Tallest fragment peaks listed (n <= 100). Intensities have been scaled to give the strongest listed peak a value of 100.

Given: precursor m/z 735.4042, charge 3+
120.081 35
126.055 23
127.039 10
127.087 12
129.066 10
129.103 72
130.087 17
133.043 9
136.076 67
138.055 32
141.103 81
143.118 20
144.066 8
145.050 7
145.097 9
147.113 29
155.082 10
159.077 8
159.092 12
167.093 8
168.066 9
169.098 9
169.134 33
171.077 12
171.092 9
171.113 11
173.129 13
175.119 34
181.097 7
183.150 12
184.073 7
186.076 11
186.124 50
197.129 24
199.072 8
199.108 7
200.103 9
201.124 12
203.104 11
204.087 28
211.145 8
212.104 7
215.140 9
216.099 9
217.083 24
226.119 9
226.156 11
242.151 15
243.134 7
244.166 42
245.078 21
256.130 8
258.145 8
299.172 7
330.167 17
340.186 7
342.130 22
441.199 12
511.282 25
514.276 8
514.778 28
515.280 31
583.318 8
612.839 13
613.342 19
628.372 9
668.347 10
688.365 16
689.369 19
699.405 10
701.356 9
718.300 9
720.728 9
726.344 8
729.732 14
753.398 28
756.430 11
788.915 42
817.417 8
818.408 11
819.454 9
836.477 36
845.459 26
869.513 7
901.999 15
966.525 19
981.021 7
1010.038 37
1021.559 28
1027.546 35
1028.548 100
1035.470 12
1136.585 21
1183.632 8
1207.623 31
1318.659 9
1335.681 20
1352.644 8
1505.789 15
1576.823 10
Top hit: (cam)-KSELLAGLQADGQPRPNQPK (confidence 65%) or K(cam)SELLAGLQADGQPRPNQPK (confidence 25%)
Protein match: Gasp (733010, Q1HPN5)
Peak annotations for the leading candidate:
ion	m/z
y1-H2O	129.10
y1-NH3	130.09
y1	147.11
b1	186.12
y2-H2O	226.16
int LAG	242.15
y2	244.17
b2-NH3	256.13
b4²⁺	258.15
int GLQ	299.17
int SEL	330.17
y9²⁺	511.28
b4	515.28
y5	583.32
b5	628.37
y12²⁺	668.35
b6	699.41
y14²⁺	753.40
b7	756.43
y15²⁺	788.92
y7-NH3	819.45
y7	836.48
y16²⁺	845.46
b8	869.51
y17²⁺	902.00
y18²⁺	966.53
b18²⁺	981.02
y19²⁺	1010.04
y9	1021.56
y10	1136.59
b11	1183.63
y11	1207.62
y12-NH3	1318.66
y12	1335.68
y14	1505.79
y15	1576.82

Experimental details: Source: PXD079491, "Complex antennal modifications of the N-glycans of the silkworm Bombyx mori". Origin (species): Bombyx mori. The proteins had been digested by trypsin. Note that the data were acquired on Q Exactive HF with HCD fragmentation.